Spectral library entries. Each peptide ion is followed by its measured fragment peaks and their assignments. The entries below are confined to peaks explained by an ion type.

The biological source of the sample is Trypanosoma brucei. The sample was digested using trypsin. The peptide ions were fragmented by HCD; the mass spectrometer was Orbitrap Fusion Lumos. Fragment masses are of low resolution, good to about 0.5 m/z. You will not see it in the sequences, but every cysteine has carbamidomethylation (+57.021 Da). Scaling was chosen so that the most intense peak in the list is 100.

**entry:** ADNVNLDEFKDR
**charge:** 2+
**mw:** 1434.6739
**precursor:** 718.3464
157.1 ... 15 <y(1)-H2O>
159.0 ... 24 <a(2)>
175.1 ... 44 <y(1)>
187.1 ... 28 <b(2)>
284.2 ... 11 <b(3)-NH3>
301.1 ... 56 <b(3)>
372.2 ... 24 <a(4)>
400.2 ... 17 <b(4)>
514.3 ... 11 <b(5)>
565.4 ... 25 <y(4)>
568.5 ... 14 <y(9)²⁺>
694.4 ... 32 <y(5)>
695.5 ... 16 <y(5) iso1>
709.6 ... 32 <precursor-H2O²⁺>
809.5 ... 52 <y(6)>
810.4 ... 19 <y(6) iso1>
922.5 ... 38 <y(7)>
923.5 ... 14 <y(7) iso1>
1036.6 ... 100 <y(8)>
1037.6 ... 43 <y(8) iso1>
1135.6 ... 23 <y(9)>
P(correct): 99%

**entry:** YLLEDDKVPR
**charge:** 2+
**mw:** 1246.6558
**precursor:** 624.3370
175.1 ... 13 <y(1)>
249.2 ... 100 <a(2)>
255.2 ... 8 <y(2)-NH3>
272.2 ... 33 <y(2)>
277.2 ... 44 <b(2)>
365.4 ... 9 <y(6)²⁺>
371.3 ... 15 <y(3)>
390.2 ... 6 <b(3)>
429.9 ... 16 <y(7)²⁺>
486.2 ... 27 <y(8)²⁺>
499.4 ... 40 <y(4)>
500.4 ... 11 <y(4) iso1>
543.0 ... 19 <y(9)²⁺>
606.4 ... 15 <a(5)>
614.5 ... 27 <y(5)>
729.5 ... 39 <y(6)>
730.4 ... 15 <y(6) iso1>
840.5 ... 8 <y(7)-H2O>
858.5 ... 59 <y(7)>
859.5 ... 21 <y(7) iso1>
971.6 ... 85 <y(8)>
972.6 ... 39 <y(8) iso1>
1084.7 ... 8 <y(9)>
1085.6 ... 6 <y(9) iso1>
P(correct): 99%

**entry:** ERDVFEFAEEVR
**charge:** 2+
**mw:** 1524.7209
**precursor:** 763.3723
175.2 ... 69 <y(1)>
269.2 ... 25 <b(2)-NH3>
274.2 ... 100 <y(2)>
384.2 ... 27 <b(3)-NH3>
401.2 ... 24 <b(3)>
403.3 ... 27 <y(3)>
483.3 ... 18 <b(4)-NH3>
563.3 ... 17 <y(9)²⁺>
603.4 ... 20 <y(5)>
699.1 ... 92 <y(11)²⁺>
750.4 ... 36 <y(6)>
754.4 ... 47 <precursor-H2O²⁺>
776.4 ... 21 <b(6)>
879.5 ... 20 <y(7)>
1026.6 ... 42 <y(8)>
1027.6 ... 22 <y(8) iso1>
1123.6 ... 28 <b(9)>
1125.6 ... 20 <y(9)>
1240.7 ... 34 <y(10)>
1241.7 ... 18 <y(10) iso1>
1252.6 ... 55 <b(10)>
1253.6 ... 36 <b(10) iso1>
P(correct): 99%